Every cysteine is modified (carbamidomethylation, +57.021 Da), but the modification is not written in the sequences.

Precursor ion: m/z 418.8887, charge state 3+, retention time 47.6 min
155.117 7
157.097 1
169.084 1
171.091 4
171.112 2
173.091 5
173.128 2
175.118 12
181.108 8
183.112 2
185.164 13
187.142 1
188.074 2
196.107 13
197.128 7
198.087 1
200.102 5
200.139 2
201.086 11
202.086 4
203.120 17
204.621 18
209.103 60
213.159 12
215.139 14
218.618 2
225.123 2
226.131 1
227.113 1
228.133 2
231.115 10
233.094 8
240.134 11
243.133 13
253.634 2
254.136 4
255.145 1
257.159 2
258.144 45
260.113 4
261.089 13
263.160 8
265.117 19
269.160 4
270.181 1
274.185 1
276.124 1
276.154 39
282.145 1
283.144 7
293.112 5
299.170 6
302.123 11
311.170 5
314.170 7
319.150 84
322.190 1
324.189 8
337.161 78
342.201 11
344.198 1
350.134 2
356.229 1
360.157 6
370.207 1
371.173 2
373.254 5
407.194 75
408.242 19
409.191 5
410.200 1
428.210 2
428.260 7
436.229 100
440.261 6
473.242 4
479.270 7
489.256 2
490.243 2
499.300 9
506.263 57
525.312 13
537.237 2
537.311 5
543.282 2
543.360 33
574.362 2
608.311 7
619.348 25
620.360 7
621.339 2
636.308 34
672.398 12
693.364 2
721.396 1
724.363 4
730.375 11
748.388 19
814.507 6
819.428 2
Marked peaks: b3(2+) 169.084 | VA internal 171.112 | AE-CO internal 173.091 | a2 181.108 | VL-CO internal 185.164 | AQ internal 200.102 | QV-CO internal 200.139 | AE internal 201.086 | MV-CO internal 203.120 | b2 209.103 | VL internal 213.159 | LE-CO internal 215.139 | b4(2+) 218.618 | LE-H2O internal 225.123 | QV internal 228.133 | MV internal 231.115 | EM-CO internal 233.094 | LE internal 243.133 | b5(2+) 254.136 | y2-H2O 258.144 | EM internal 261.089 | y2 276.154 | AQV internal 299.170 | b3-H2O 319.150 | VLE-H2O internal 324.189 | b3 337.161 | VLE internal 342.201 | MVL internal 344.198 | EMV internal 360.157 | AQVA internal 370.207 | QVAE internal 428.210 | b4 436.229 | EMVL internal 473.242 | b5-H2O 489.256 | b5-NH3 490.243 | a6 608.311 | y5 619.348 | b6 636.308 | y6-H2O 730.375 | y6 748.388 | y7 819.428
Proposed peptides:
1. HAQVAEMVLEK (98%)
Modified residues: none
Monoisotopic mass: 1253.6438 Da
Error: +0.4 ppm
Bond coverage: 6 of 10
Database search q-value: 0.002
Stretches of unproven order: H1-A2, M7-L9, E10-K11

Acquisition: Sample: Nitrospira marina Nb-295. Proteins were subjected to digestion with trypsin. Which instrument? Q Exactive.